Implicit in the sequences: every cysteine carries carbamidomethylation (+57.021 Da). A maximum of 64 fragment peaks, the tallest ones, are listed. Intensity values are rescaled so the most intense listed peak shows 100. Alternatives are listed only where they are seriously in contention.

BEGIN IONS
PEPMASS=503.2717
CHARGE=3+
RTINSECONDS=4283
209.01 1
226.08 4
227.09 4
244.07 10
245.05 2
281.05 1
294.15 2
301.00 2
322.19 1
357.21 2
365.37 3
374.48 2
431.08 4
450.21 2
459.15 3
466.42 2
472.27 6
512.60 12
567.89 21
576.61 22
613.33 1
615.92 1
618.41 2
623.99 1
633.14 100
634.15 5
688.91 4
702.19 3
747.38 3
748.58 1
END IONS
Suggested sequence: DQLQYLEEKTIK (99%)
Mods: none | Molecular formula: C67H110N16O23 | Calculated mass: 1506.7930 Da | Explained intensity: 75% | Source protein: Heat shock protein 90 homolog (swo1, P41887) | Observed mass: 1506.793 Da | Order taken from the database: D1-Q2, E7-K12
Peak annotations:
226.08 b2-H2O
227.09 b2-NH3
244.07 b2
365.37 y6-H2O²⁺
374.48 y6²⁺
431.08 y7²⁺
472.27 y4-NH3
512.60 y8²⁺
576.61 y9²⁺
633.14 y10²⁺
747.38 y6

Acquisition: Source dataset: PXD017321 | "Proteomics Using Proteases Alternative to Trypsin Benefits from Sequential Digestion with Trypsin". organism=Schizosaccharomyces pombe OY26. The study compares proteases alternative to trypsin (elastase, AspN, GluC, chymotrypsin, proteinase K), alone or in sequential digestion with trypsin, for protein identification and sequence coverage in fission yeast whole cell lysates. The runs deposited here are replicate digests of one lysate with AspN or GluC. Conditions of this sample: strain: oy26; material: whole cell lysate; extract: in-gel digest with AspN. The digest was prepared with Asp-N. Spectra were acquired by CID fragmentation; the instrument was LTQ Orbitrap Elite. Fragment masses are of low resolution, good to about 0.5 m/z.